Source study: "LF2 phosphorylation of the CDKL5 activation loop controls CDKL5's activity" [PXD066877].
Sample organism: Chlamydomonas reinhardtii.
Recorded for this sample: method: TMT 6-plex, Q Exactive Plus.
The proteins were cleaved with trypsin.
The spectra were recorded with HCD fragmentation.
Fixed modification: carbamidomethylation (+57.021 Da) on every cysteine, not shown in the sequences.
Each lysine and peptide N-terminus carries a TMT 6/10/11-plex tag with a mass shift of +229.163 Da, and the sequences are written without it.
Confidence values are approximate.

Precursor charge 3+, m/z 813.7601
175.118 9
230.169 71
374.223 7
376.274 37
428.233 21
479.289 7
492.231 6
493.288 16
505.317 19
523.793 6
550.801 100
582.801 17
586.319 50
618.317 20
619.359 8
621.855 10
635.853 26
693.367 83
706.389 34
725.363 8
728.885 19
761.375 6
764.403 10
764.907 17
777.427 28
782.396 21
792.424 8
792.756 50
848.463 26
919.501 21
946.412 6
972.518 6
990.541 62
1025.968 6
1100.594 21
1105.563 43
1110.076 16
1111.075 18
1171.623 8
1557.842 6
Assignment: M[Oxidation]DKAEDAVDAAAASNEK
How sure: 99%
Mods: oxidation on M1
Molecular formula: C93[13C]12H174N23[15N]3O37S
Theoretical neutral mass: 2438.2568 Da
Error: +0.7 ppm
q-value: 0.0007
Protein match: Fungal lipase-type domain-containing protein (CHLRE_09g390615v5, A0A2K3DE56)
Residues: 402-418
Organism: Chlamydomonas reinhardtii
Measured neutral mass: 2438.258 Da
Order not fixed by the main ion series: M1-D2, K3-D6
Peak labels:
  376.274 y1
  505.317 y2
  619.359 y3
  706.389 y4
  777.427 y5
  848.463 y6
  919.501 y7
  990.541 y8
  1105.563 y9
  492.231 b2
  582.801 b6 2+
  618.317 b7 2+
  725.363 b9 2+
  972.518 y8-H2O
  428.233 b2-CH4SO
  1100.594 b6-CH4SO
  792.424 prec-CH4SO 3+
  230.169 intact tag